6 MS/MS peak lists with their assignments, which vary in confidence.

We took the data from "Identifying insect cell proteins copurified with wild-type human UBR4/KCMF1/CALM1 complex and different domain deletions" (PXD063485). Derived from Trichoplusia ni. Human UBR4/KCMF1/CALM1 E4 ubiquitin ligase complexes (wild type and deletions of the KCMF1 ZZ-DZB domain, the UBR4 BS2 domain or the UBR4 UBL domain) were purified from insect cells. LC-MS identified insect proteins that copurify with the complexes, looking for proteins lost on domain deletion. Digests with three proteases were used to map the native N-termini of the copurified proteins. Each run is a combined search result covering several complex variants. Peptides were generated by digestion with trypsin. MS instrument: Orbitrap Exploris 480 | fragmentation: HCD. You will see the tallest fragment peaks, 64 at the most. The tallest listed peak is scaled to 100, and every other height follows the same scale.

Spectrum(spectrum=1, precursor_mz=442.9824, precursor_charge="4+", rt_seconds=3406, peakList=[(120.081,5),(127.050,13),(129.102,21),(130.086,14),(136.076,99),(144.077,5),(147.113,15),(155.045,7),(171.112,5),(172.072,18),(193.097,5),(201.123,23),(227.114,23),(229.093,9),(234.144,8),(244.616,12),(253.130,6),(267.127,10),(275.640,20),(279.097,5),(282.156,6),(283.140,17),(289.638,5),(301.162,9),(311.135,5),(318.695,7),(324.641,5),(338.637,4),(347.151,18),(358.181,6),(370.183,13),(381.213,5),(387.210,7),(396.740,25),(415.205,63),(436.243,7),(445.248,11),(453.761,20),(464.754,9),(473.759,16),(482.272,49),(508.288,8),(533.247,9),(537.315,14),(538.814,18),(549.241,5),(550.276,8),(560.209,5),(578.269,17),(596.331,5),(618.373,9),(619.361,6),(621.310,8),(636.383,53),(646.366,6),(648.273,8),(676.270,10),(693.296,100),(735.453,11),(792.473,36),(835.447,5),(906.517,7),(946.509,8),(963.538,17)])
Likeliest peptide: (cam)-SRNYDLGNGVVRFSK
How sure: moderate
Not ruled out: none
Peak identities:
147.113 y1
234.144 y2
381.213 y3
537.315 y4
636.383 y5
318.695 y5(2+)
735.453 y6
792.473 y7
396.740 y7(2+)
906.517 y8
453.761 y8(2+)
963.538 y9
482.272 y9(2+)
538.814 y10(2+)
596.331 y11(2+)
301.162 b2
415.205 b3
578.269 b4
289.638 b4(2+)
693.296 b5
347.151 b5(2+)
129.102 y1-H2O
130.086 y1-NH3
618.373 y5-H2O
619.361 y5-NH3
445.248 y8-NH3(2+)
946.509 y9-NH3
473.759 y9-NH3(2+)
676.270 b5-NH3
338.637 b5-NH3(2+)
387.210 a3
550.276 a4
144.077 GN-CO internal
171.112 LG internal
172.072 GN internal
229.093 GNG internal
279.097 YD internal
549.241 RNYD internal
120.081 F immonium
136.076 Y immonium

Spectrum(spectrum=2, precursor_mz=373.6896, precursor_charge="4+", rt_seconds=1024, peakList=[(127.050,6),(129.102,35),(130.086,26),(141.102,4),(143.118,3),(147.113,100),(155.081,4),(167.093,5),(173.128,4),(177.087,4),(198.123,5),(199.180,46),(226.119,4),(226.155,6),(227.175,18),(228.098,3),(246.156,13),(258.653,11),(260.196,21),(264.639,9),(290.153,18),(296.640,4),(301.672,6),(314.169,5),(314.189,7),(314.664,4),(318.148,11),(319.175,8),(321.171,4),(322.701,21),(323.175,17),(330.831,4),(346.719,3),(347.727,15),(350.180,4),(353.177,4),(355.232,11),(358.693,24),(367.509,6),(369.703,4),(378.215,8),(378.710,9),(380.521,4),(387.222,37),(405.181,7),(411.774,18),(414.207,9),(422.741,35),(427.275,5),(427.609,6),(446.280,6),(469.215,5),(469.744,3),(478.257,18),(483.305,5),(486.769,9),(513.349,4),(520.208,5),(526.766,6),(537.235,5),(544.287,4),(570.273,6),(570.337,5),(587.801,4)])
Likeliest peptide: (cam)-M(ox)LSDQAEARRNK
How sure: moderate
Not ruled out: none
Peak identities:
147.113 y1
322.701 y5(2+)
387.222 y6(2+)
422.741 y7(2+)
486.769 y8(2+)
544.287 y9(2+)
587.801 y10(2+)
318.148 b2
405.181 b3
520.208 b4
129.102 y1-H2O
130.086 y1-NH3
314.189 y5-NH3(2+)
378.215 y6-H2O(2+)
378.710 y6-NH3(2+)
478.257 y8-NH3(2+)
290.153 a2

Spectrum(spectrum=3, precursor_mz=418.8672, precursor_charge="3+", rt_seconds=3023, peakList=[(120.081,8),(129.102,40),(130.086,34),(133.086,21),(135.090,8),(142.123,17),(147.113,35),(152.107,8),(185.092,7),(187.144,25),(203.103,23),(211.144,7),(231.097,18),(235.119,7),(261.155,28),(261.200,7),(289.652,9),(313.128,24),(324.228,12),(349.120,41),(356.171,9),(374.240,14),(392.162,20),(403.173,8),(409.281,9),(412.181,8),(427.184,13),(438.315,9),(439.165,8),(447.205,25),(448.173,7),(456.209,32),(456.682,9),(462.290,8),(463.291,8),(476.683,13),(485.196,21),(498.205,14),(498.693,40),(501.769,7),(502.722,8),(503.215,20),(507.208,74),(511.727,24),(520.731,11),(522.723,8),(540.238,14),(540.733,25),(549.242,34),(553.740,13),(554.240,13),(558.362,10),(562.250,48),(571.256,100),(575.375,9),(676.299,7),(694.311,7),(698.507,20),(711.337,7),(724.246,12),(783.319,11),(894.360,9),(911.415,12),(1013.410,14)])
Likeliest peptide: LTEAEDAIINK plus a calcium ion in place of two protons (+37.947 Da), site not determined
How sure: strong
Not ruled out: none
Peak identities:
147.113 y1
261.155 y2
374.240 y3
558.362 y5
711.337 y6
356.171 y6(2+)
911.415 y8
456.209 y8(2+)
520.731 y9(2+)
571.256 y10(2+)
129.102 y1-H2O
130.086 y1-NH3
694.311 y6-NH3
412.181 y7-NH3(2+)
447.205 y8-H2O(2+)
511.727 y9-H2O(2+)
562.250 y10-H2O(2+)
187.144 a2

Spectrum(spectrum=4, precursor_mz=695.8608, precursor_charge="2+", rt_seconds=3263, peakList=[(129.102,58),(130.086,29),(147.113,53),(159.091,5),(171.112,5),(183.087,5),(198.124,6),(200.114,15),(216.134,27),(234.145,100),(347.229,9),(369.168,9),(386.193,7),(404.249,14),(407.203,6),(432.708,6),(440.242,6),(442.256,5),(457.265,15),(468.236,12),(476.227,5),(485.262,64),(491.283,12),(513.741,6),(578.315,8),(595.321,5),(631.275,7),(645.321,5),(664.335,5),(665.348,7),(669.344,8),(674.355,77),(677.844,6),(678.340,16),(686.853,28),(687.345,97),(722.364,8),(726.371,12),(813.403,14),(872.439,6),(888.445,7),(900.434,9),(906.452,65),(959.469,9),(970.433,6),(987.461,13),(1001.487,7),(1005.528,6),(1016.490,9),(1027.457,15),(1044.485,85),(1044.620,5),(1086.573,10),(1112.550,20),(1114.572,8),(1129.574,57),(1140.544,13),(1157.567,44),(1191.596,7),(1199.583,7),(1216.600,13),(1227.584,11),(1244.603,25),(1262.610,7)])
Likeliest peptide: (carb)-RWVPSGSSSGLSK
How sure: strong
Not ruled out: none
PTMs: carbamylation on the N-terminus
Bonds covered: 11 of 12
Peak identities:
147.113 y1
234.145 y2
347.229 y3
404.249 y4
491.283 y5
578.315 y6
665.348 y7
722.364 y8
906.452 y10
1005.528 y11
1191.596 y12
200.114 b1
386.193 b2
485.262 b3
669.344 b5
726.371 b6
813.403 b7
407.203 b7(2+)
900.434 b8
987.461 b9
1044.485 b10
1157.567 b11
1244.603 b12
129.102 y1-H2O
130.086 y1-NH3
216.134 y2-H2O
888.445 y10-H2O
369.168 b2-NH3
468.236 b3-NH3
970.433 b9-NH3
1027.457 b10-NH3
513.741 b10-H2O(2+)
1140.544 b11-NH3
1227.584 b12-NH3
457.265 a3
872.439 a8
959.469 a9
1016.490 a10
1129.574 a11
1216.600 a12
686.853 precursor-H2O(2+)
687.345 precursor-NH3(2+)
171.112 GL internal
159.091 W immonium

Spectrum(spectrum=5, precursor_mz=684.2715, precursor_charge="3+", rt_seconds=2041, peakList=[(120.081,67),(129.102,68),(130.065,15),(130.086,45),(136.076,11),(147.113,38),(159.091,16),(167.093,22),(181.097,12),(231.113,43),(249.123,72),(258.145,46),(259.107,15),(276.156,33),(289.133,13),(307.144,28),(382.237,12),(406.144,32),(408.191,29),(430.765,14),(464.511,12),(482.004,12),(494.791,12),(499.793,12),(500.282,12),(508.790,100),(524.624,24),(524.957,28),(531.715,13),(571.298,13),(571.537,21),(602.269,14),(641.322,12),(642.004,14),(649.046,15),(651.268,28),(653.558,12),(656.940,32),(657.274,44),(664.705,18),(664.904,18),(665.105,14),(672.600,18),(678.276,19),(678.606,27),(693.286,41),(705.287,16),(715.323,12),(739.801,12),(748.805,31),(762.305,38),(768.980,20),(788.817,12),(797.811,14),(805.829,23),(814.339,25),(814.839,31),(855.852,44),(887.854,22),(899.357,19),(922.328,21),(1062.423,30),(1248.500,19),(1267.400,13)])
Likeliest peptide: EFM(ox)NQHWYHC(cam)H(cam)TC(cam)K
How sure: weak
Not ruled out: none
Peak identities:
147.113 y1
307.144 y2
408.191 y3
602.269 y4
762.305 y5
899.357 y6
1062.423 y7
531.715 y7(2+)
1248.500 y8
693.286 y9(2+)
814.339 y11(2+)
887.854 y12(2+)
129.102 y1-H2O
130.086 y1-NH3
289.133 y2-H2O
748.805 y10-NH3(2+)
805.829 y11-NH3(2+)
855.852 y12-CH4SO(2+)
259.107 b2-H2O
406.144 b3-H2O
249.123 a2
678.276 precursor-H2O(3+)
678.606 precursor-NH3(3+)
120.081 F immonium
136.076 Y immonium
159.091 W immonium
814.839 y11(2+) iso1

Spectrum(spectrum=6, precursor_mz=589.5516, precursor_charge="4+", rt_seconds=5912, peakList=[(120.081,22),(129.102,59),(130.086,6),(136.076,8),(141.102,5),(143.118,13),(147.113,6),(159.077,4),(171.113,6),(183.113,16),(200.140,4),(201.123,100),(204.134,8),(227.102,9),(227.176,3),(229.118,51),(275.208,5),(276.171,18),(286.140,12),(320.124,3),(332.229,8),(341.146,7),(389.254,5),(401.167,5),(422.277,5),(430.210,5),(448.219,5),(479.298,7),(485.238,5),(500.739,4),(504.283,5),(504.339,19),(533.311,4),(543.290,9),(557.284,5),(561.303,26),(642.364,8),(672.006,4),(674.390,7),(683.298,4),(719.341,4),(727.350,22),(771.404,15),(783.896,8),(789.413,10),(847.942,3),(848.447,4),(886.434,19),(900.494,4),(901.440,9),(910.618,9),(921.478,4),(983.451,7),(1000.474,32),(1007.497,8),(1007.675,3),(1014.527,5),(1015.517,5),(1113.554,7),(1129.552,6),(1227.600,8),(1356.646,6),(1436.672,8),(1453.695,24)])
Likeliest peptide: IDLGDFKLPENLNDEYFK(cam)K
How sure: moderate
Not ruled out: none
Peak identities:
147.113 y1
332.229 y2
479.298 y3
642.364 y4
771.404 y5
886.434 y6
1000.474 y7
500.739 y7(2+)
1113.554 y8
557.284 y8(2+)
1227.600 y9
1356.646 y10
1453.695 y11
727.350 y11(2+)
485.238 y11(3+)
783.896 y12(2+)
847.942 y13(2+)
921.478 y14(2+)
1007.497 y16(2+)
672.006 y16(3+)
229.118 b2
789.413 b7
129.102 y1-H2O
130.086 y1-NH3
983.451 y7-NH3
1436.672 y11-NH3
201.123 a2
143.118 LG-CO internal
171.113 LG internal
227.102 PE internal
276.171 FK internal
286.140 DLG internal
320.124 GDF internal
341.146 PEN internal
389.254 FKL internal
401.167 DLGD internal
448.219 GDFK internal
504.283 DFKL internal
683.298 PENLND internal
120.081 F immonium
136.076 Y immonium
848.447 y13(2+) iso1